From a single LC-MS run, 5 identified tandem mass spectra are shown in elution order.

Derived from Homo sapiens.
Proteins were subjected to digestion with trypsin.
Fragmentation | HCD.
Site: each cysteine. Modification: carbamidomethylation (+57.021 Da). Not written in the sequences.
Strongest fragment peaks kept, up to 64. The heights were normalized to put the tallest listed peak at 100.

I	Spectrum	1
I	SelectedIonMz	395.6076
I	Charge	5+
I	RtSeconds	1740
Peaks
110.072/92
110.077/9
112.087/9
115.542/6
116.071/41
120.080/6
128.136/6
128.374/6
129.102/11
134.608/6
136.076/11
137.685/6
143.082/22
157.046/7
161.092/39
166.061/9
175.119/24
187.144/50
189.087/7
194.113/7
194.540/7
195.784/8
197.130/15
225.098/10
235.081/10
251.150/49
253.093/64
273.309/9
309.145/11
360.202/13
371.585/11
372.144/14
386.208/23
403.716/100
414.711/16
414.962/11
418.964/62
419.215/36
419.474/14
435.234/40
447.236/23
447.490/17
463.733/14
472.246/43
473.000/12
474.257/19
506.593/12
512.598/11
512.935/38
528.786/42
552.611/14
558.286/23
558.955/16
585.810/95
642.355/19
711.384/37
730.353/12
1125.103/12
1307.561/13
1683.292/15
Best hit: STLHDHLNLHSGARPYR
Reliability: 99%
Could also be: none found
Explained intensity: 55% | Protein: Zinc finger and BTB domain-containing protein 12 (ZBTB12, Q9Y330) | Protein positions: 400-416 | Organism: Homo sapiens
Fragment matches: 110.072 -> imm H; 112.087 -> imm R-NH3; 136.076 -> imm Y; 161.092 -> a(2); 175.119 -> y(1); 189.087 -> b(2); 225.098 -> int HS; 251.150 -> int LH; 253.093 -> int HD; 360.202 -> y(6)++; 403.716 -> y(7)++; 419.215 -> b(11)+++; 435.234 -> y(3); 463.733 -> y(8)-NH3++; 472.246 -> y(8)++; 474.257 -> y(12)+++; 512.598 -> y(13)+++; 528.786 -> y(9)++; 558.286 -> y(14)+++; 585.810 -> y(10)++; 642.355 -> y(11)++

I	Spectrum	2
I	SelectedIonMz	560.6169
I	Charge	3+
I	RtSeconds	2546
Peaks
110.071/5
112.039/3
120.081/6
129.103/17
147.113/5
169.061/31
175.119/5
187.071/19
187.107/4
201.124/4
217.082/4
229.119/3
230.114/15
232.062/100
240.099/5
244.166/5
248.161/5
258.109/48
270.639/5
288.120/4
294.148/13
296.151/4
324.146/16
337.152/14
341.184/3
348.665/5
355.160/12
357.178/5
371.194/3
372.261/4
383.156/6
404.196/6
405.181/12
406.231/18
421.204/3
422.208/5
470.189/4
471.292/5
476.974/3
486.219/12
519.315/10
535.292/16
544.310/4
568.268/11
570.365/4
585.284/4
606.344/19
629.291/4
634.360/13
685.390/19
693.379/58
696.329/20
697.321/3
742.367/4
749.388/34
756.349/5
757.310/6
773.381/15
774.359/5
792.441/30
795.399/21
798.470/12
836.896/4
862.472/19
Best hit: EDGVSEASLVSSISATK
Reliability: 90%
Could also be: none found
Explained intensity: 24% | Protein: Zinc finger and BTB domain-containing protein 12 (ZBTB12, Q9Y330) | Protein positions: 135-151 | Organism: Homo sapiens
Fragment matches: 129.103 -> y(1)-H2O; 147.113 -> y(1); 217.082 -> a(2); 248.161 -> y(2); 288.120 -> int SEA; 383.156 -> b(4)-H2O; 406.231 -> y(4); 470.189 -> b(5)-H2O; 519.315 -> y(5); 606.344 -> y(6); 693.379 -> y(7); 757.310 -> b(8)-H2O; 792.441 -> y(8)

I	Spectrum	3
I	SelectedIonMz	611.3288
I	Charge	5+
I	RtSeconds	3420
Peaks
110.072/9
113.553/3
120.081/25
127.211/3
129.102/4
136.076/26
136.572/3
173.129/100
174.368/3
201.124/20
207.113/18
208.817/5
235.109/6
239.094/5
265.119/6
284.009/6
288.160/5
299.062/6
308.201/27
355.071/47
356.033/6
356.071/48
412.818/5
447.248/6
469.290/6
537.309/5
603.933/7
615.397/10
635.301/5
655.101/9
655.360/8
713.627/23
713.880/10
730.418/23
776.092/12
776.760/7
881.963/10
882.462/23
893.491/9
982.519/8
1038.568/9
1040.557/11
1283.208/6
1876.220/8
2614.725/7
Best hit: SLSFYQHIITVGTGHGSLLFYDIRAQK at M+1
Reliability: 90%
Could also be: none found
Explained intensity: 60% | Protein: DDB1- and CUL4-associated factor 12-like protein 2 (DCAF12L2, Q5VW00) | Protein positions: 355-381 | Organism: Homo sapiens
Fragment matches: 110.072 -> imm H; 120.081 -> imm F; 129.102 -> y(1)-H2O; 136.076 -> imm Y; 173.129 -> a(2); 201.124 -> b(2); 207.113 -> int SF-CO; 235.109 -> int SF; 288.160 -> b(3); 308.201 -> y(5)++; 447.248 -> y(7)++; 469.290 -> int IRAQ; 537.309 -> int LLFY; 615.397 -> y(5); 730.418 -> y(6); 776.092 -> y(21)+++; 881.963 -> y(16)++; 882.462 -> y(16)++ iso1; 893.491 -> y(7); 1038.568 -> y(19)++; 1040.557 -> y(8)

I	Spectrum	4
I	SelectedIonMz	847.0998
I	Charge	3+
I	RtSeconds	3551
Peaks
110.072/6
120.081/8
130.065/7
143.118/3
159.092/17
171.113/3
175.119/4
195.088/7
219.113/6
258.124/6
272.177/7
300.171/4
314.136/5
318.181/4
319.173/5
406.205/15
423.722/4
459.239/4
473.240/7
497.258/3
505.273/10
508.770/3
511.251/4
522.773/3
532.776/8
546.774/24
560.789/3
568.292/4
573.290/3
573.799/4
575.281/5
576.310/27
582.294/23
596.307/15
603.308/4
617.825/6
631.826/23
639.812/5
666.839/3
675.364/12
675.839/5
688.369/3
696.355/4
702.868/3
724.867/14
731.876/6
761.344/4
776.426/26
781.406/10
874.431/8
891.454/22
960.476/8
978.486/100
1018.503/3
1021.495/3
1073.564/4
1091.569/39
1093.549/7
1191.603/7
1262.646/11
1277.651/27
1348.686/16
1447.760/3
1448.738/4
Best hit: HGHKDWIFAVAWLSDTVAVSGSR
Reliability: 99%
Could also be: none found
Explained intensity: 78%
Fragment matches: 110.072 -> imm H; 120.081 -> imm F; 143.118 -> int AV-CO; 159.092 -> imm W; 171.113 -> int AV; 175.119 -> y(1); 195.088 -> b(2); 219.113 -> int FA; 258.124 -> int AW; 272.177 -> int WI-CO; 300.171 -> int WI; 314.136 -> b(3)-H2O; 318.181 -> int FAV; 319.173 -> y(3); 406.205 -> y(4); 505.273 -> y(5); 511.251 -> b(8)++; 546.774 -> b(9)++; 576.310 -> y(6); 596.307 -> b(10)++; 631.826 -> b(11)++; 724.867 -> b(12)++; 761.344 -> b(6); 776.426 -> y(8); 781.406 -> b(13)++; 874.431 -> b(7); 891.454 -> y(9); 960.476 -> y(10)-H2O; 978.486 -> y(10); 1021.495 -> b(8); 1073.564 -> y(11)-H2O; 1091.569 -> y(11); 1191.603 -> b(10); 1262.646 -> b(11); 1277.651 -> y(12); 1348.686 -> y(13); 1447.760 -> y(14)

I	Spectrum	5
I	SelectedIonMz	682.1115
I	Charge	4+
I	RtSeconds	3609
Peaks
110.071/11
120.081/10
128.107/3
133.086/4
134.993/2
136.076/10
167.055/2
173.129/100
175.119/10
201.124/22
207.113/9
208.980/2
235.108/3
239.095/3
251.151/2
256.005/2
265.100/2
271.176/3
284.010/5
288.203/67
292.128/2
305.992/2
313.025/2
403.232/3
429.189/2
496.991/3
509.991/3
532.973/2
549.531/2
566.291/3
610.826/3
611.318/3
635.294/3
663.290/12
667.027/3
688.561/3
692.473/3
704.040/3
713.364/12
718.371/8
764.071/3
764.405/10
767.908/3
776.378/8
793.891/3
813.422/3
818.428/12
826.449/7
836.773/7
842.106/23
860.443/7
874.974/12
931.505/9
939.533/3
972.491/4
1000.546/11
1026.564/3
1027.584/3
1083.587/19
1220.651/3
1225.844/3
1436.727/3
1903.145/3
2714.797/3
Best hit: SLSFYQHIITVGTGHGSLLFYDIR at M+1
Reliability: 90%
Could also be: none found
Explained intensity: 76% | Protein: DDB1- and CUL4-associated factor 12-like protein 2 (DCAF12L2, Q5VW00) | Protein positions: 355-378 | Organism: Homo sapiens
Fragment matches: 110.071 -> imm H; 120.081 -> imm F; 136.076 -> imm Y; 173.129 -> a(2); 175.119 -> y(1); 201.124 -> b(2); 207.113 -> int SF-CO; 235.108 -> int SF; 251.151 -> int HI; 271.176 -> y(2)-NH3; 288.203 -> y(2); 292.128 -> int YQ; 403.232 -> y(3); 429.189 -> int YQH; 566.291 -> y(4); 610.826 -> y(10)++; 667.027 -> y(18)+++; 713.364 -> y(5); 718.371 -> y(13)++; 764.071 -> y(20)+++; 764.405 -> y(20)+++ iso1; 767.908 -> y(14)++; 818.428 -> y(15)++; 826.449 -> y(6); 842.106 -> y(22)+++; 874.974 -> y(16)++; 931.505 -> y(17)++; 939.533 -> y(7); 1026.564 -> y(8); 1083.587 -> y(9); 1220.651 -> y(10)